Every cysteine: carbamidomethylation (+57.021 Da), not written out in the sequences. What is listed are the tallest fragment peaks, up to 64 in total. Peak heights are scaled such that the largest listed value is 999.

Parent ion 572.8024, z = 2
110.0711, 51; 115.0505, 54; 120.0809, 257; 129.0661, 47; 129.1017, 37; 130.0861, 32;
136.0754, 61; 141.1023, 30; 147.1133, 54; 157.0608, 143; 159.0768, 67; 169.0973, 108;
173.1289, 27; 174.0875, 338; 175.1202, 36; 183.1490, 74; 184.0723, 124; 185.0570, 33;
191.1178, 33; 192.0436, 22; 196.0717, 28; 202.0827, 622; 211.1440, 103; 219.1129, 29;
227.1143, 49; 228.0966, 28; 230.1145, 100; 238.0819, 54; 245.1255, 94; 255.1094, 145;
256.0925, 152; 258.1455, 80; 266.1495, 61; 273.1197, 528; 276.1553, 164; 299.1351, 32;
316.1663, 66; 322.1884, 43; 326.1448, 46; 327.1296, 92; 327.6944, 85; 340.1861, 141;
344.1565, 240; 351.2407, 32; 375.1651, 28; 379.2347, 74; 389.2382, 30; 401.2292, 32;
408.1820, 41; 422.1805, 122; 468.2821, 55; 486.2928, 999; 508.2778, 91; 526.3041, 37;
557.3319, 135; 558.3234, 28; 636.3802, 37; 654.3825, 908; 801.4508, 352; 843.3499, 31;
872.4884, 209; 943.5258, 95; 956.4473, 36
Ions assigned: 120.0809 [imm(F)] | 129.1017 [y1-H2O+] | 130.0861 [y1-NH3+] | 141.1023 [int PA-CO] | 147.1133 [y1+] | 159.0768 [int SA] | 169.0973 [int PA] | 174.0875 [a2+] | 183.1490 [int PI-CO] | 184.0723 [b2-H2O+] | 185.0570 [b2-NH3+] | 191.1178 [int AF-CO] | 202.0827 [b2+] | 211.1440 [int PI] | 219.1129 [int AF] | 230.1145 [int SAA] | 245.1255 [a3+] | 255.1094 [b3-H2O+] | 256.0925 [b3-NH3+] | 258.1455 [y2-H2O+] | 266.1495 [int PAP] | 273.1197 [b3+] | 276.1553 [y2+] | 316.1663 [int AFP] | 326.1448 [b4-H2O+] | 327.1296 [b4-NH3+] | 327.6944 [y6++] | 340.1861 [int PIE] | 344.1565 [b4+] | 379.2347 [int PAPI] | 389.2382 [y3+] | 401.2292 [y7++] | 468.2821 [y4-H2O+] | 486.2928 [y4+] | 508.2778 [int PAPIE] | 557.3319 [y5+] | 654.3825 [y6+] | 801.4508 [y7+] | 872.4884 [y8+] | 943.5258 [y9+]
Sequence: NSAAFPAPIEK [very high, 99%]
Calculated monoisotopic mass: 1143.5924 Da | Precursor mass error: -1.9 ppm | Matched intensity: 87% | Bonds covered: 9 of 10 | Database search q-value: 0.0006 | Order not shown by the fragments: N1-S2

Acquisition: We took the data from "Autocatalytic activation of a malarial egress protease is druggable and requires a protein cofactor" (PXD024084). The origin of the sample is Plasmodium falciparum 3D7. The sample: material: schizonts (in human erythrocytes); extract: anti-HA immunoprecipitate, SDS-PAGE gel band; fraction: gel band I. Proteins were cut into peptides with trypsin. Fragment spectra were generated by HCD and measured on Orbitrap Fusion Lumos.